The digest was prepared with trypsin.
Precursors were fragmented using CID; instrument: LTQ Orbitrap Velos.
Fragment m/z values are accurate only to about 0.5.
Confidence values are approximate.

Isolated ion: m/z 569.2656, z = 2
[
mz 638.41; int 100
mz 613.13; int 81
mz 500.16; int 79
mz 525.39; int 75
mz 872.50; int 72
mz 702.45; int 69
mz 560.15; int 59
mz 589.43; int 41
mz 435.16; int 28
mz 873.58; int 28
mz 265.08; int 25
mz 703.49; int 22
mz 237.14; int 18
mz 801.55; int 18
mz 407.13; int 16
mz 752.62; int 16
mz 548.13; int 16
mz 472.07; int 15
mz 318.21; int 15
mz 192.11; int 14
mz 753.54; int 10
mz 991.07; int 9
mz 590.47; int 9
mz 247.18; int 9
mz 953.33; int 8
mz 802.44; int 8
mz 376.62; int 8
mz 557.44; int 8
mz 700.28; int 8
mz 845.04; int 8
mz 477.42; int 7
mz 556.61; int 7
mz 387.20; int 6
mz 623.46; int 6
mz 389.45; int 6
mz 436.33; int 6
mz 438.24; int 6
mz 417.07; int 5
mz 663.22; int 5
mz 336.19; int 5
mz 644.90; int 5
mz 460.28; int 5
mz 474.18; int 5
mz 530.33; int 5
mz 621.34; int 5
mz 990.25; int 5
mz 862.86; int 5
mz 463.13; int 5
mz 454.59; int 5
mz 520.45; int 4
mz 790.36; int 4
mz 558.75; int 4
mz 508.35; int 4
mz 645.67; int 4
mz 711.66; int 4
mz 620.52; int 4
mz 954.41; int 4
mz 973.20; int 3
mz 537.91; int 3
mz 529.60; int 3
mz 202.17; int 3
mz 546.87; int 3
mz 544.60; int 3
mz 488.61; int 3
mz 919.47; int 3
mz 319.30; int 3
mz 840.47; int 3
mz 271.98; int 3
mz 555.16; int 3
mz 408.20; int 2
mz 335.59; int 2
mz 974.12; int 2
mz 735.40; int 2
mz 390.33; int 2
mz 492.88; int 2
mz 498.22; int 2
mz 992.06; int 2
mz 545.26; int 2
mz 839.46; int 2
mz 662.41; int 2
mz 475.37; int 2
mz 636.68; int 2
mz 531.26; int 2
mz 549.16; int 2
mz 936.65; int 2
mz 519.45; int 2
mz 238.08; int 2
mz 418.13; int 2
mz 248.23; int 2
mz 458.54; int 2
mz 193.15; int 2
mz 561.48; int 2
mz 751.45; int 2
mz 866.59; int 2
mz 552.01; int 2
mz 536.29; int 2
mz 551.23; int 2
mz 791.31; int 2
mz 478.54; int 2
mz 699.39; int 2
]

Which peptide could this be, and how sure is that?
C[Carbamidomethyl]Q[Ammonia-loss]DILSYQK (fairly confident, 90%)

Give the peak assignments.
271.98: b2, 376.62: y6^2+, 387.20: b3, 438.24: y3, 472.07: a4, 500.16: b4, 525.39: y4, 560.15: p-H2O^2+, 613.13: b5, 621.34: y5-NH3, 638.41: y5, 700.28: b6

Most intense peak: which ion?
m/z 638.41 = y5; the last 5 residues (LSYQK), charge 1+.

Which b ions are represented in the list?
b2, b3, b4, b5 and b6.